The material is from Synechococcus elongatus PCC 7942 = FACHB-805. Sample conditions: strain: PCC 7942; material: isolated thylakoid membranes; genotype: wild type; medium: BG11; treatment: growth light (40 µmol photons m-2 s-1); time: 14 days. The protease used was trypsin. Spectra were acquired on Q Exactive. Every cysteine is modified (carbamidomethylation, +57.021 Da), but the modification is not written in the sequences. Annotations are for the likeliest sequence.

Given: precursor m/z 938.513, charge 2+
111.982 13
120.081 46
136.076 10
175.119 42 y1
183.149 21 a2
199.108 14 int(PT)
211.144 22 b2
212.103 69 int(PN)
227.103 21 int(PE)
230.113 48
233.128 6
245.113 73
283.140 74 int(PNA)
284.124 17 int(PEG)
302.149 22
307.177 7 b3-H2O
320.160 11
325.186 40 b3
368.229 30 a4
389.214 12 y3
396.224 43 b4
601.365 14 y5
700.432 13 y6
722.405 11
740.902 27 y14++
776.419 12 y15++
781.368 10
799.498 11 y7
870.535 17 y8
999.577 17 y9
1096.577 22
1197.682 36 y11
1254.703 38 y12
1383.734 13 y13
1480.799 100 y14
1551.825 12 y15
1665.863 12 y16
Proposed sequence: LPNAPEGPTEAVVLVVDR [99%]
PTMs: none; Formula: C83H138N22O27; Calculated monoisotopic mass: 1875.0102 Da; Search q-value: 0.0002; Neutral mass: 1875.011 Da